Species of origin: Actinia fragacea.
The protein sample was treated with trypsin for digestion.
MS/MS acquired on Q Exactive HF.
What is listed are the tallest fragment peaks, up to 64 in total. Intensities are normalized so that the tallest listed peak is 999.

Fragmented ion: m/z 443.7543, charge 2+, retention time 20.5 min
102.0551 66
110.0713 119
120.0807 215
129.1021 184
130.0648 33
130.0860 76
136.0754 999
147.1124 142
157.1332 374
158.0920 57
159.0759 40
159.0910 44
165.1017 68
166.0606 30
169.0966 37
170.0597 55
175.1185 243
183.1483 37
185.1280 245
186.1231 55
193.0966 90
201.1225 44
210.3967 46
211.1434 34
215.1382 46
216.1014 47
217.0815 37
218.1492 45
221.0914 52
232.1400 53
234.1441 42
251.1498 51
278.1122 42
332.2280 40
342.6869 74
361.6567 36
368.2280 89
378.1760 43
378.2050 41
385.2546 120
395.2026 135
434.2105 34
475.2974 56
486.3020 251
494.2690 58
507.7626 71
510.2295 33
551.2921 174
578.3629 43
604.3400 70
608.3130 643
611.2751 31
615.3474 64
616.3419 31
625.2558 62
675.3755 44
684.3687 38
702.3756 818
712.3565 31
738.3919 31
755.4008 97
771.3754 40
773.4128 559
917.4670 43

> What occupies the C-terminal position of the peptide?
Residue: arginine (R).

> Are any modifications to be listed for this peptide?
No modifications to list.

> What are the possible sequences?
IASETPLR
Estimated probability: 0.99

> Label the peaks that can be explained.
102.0551: imm. E
157.1332: a2
158.0920: y1-NH3
159.0759: int(AS)
175.1185: y1
183.1483: int(PL-CO)
185.1280: b2
211.1434: int(PL)
217.0815: int(SE)
342.6869: y6-H2O++
368.2280: y3-NH3
378.2050: y7-H2O++
385.2546: y3
486.3020: y4
615.3474: y5
684.3687: y6-H2O
702.3756: y6
755.4008: y7-H2O
773.4128: y7

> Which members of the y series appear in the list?
y1, y3, y4, y5, y6 and y7.